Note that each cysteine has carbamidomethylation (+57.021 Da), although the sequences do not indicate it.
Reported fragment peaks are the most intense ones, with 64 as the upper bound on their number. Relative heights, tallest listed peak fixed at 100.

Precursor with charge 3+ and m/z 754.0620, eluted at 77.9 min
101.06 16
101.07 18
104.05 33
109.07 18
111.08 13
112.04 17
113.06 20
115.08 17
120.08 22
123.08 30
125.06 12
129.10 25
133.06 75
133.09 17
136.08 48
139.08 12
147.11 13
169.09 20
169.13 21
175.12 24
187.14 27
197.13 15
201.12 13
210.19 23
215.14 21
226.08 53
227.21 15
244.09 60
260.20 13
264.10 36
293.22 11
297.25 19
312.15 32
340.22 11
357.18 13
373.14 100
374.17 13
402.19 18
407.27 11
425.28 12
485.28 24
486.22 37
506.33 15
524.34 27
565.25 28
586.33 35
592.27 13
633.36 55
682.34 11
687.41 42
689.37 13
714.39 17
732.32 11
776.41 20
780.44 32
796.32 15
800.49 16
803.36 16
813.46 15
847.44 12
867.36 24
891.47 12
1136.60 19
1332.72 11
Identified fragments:
y1 +K 147.11
y2 +L 260.20
y5 +PFE 633.36
y6 +F 780.44
y9 +DLQ 1136.60
y11 +PV 1332.72
b2 +(ac)-SN 244.09
b3 +E 373.14
b4 +L 486.22
y1-H2O 129.10
y7-NH3 891.47
b2-H2O 226.08
b6-H2O 682.34
internal DPV 312.15
internal NEL 357.18
internal PFE 374.17
Q immonium 101.07
F immonium 120.08
Top hit: (ac)-SNELLTIDPVDLQFPFELK 0.98
PTMs: acetylation on the N-terminus
Precursor error: -1.5 ppm
Explained intensity: 36%
Bonds covered: 9 of 18
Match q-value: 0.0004
Taxon: Arabidopsis thaliana
Observed mass: 2259.164 Da

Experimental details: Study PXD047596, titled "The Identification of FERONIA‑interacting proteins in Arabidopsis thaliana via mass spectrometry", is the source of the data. Species of origin: Arabidopsis thaliana. Protease for the digest: trypsin. How were the spectra acquired? On Q Exactive HF-X, using HCD.